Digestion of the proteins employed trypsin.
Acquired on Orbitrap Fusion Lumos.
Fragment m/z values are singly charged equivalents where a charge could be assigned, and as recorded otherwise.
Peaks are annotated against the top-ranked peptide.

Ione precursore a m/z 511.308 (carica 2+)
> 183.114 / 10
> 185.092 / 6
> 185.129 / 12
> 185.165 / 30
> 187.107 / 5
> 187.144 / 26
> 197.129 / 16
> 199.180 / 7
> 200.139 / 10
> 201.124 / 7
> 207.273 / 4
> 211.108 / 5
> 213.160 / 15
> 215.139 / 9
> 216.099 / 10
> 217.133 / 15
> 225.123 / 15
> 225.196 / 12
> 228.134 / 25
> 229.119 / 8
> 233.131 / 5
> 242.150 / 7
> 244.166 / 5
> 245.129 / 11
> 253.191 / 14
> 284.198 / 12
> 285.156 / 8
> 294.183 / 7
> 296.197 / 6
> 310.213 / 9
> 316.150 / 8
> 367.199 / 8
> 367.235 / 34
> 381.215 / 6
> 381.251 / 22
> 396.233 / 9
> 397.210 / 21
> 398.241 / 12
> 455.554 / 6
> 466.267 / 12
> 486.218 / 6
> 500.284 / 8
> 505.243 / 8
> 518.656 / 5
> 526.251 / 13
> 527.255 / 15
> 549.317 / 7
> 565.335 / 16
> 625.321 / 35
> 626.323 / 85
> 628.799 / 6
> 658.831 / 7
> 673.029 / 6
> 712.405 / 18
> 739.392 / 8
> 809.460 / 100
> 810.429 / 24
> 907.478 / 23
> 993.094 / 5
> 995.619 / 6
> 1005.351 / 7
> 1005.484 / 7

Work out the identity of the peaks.
809.460: y7
185.165: a2
712.405: y6
565.335: y5
213.160: b2
225.123: y4-NH3++
466.267: y4
310.213: b3
500.284: int. PFVVG
367.199: y3

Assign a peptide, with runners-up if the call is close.
1) VLPFVVGYK - confident

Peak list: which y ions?
y3, y4, y5, y6 and y7.